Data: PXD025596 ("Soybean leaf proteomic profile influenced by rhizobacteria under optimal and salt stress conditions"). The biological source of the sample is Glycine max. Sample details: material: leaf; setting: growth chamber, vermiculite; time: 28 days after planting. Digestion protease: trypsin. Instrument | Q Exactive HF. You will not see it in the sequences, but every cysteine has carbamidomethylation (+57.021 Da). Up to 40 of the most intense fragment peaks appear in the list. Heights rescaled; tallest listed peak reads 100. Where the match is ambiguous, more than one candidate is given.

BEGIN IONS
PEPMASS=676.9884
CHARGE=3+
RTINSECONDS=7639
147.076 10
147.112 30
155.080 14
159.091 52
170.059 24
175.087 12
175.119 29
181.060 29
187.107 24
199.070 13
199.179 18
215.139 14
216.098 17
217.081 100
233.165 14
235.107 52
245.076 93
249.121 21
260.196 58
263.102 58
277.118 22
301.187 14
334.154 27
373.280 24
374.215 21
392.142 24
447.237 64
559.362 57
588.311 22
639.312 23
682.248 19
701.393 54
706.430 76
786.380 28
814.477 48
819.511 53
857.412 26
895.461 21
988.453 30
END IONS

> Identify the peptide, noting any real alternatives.
DEFEDNSASSQIFWLLK
How sure: almost certain

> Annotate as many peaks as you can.
a2 at 217.081 | b2 at 245.076 | y5 at 706.430 | int IFW at 447.237 | y2 at 260.196 | y4 at 559.362 | y6 at 819.511 | imm W at 159.091 | y1 at 147.112 | int FW at 334.154 | y3 at 373.280 | b3 at 392.142 | int EF at 277.118 | int EF-28 at 249.121 | int SQ at 216.098

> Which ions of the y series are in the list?
y1, y2, y3, y4, y5 and y6.

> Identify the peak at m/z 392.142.
Assignment for m/z 392.142: b3, i.e. the first 3 residues (DEF), charge 1+.